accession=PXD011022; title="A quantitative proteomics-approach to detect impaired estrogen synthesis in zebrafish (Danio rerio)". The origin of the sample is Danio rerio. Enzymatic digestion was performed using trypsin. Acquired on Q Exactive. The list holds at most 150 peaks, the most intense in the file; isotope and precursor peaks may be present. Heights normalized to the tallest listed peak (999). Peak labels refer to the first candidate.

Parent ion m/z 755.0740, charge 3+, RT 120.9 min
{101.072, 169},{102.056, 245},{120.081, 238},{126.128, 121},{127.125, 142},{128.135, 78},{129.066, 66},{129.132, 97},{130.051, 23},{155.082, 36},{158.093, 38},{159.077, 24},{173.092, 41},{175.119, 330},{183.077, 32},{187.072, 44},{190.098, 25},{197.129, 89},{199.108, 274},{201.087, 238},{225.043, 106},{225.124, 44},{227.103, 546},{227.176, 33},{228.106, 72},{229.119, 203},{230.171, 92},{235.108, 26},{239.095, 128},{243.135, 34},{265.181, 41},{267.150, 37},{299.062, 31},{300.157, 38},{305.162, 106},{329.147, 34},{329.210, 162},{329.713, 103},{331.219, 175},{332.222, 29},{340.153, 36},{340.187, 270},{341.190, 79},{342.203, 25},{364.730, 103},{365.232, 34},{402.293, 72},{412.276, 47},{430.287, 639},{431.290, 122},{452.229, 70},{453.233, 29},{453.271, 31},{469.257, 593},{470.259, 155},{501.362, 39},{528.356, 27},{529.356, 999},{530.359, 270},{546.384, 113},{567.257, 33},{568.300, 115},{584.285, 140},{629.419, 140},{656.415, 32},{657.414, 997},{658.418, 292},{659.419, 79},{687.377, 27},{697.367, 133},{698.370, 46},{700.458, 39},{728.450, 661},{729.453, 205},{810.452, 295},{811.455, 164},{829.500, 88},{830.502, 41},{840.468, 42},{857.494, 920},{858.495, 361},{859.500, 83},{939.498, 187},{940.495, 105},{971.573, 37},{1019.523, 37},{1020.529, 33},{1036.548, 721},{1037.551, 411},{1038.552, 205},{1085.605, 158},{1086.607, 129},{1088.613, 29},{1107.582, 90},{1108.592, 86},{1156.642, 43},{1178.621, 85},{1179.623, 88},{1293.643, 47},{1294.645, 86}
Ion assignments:
101.072: immonium Q
102.056: immonium E
120.081: immonium F
126.128: tag reporter
127.125: tag reporter
128.135: tag reporter
129.132: tag reporter
158.093: y1-NH3+
159.077: int(DA-CO)
173.092: int(AE-CO)
175.119: y1+
183.077: int(AE-H2O)
187.072: int(DA)
199.108: int(PE-CO)
201.087: int(AE)
225.124: int(EI-H2O)
227.103: int(PE)
227.176: int(LI)
228.106: int(PE) isotope
229.119: int(ID)
230.171: tag ion
243.135: int(EI)
300.157: int(IDA)
305.162: y2-NH3+
329.147: int(QAE)
331.219: b1+
332.222: b1+ isotope
340.187: int(PEL)
341.190: int(PEL) isotope
342.203: int(LID)
402.293: a2+
412.276: b2-H2O+
430.287: b2+
431.290: b2+ isotope
452.229: y3-NH3+
453.233: y3-NH3+ isotope
453.271: int(PELI)
469.257: y3+
470.259: y3+ isotope
501.362: a3+
529.356: b3+
530.359: b3+ isotope
567.257: y4-NH3+
568.300: int(PELID)
584.285: y4+
629.419: a4+
657.414: b4+
658.418: b4+ isotope
659.419: b4+ 2nd isotope
697.367: y5+
698.370: y5+ isotope
700.458: a5+
728.450: b5+
729.453: b5+ isotope
810.452: y6+
811.455: y6+ isotope
829.500: a6+
830.502: a6+ isotope
840.468: b6-NH3+
857.494: b6+
858.495: b6+ isotope
859.500: b6+ 2nd isotope
939.498: y7+
940.495: y7+ isotope
1019.523: y8-NH3+
1020.529: y8-NH3+ isotope
1036.548: y8+
1037.551: y8+ isotope
1038.552: y8+ 2nd isotope
1085.605: b8+
1086.607: b8+ isotope
1107.582: y9+
1108.592: y9+ isotope
1156.642: b9+
1178.621: y10+
1179.623: y10+ isotope
1293.643: y11+
Match: (tmt)-TVVQAEIDAAPELIDFFR, probability 0.99
Explained intensity: 91% | From protein: Delta-1-pyrroline-5-carboxylate dehydrogenase, mitochondrial (aldh4a1, Q7SY23) | Organism: Danio rerio | Neutral mass: 2262.200 Da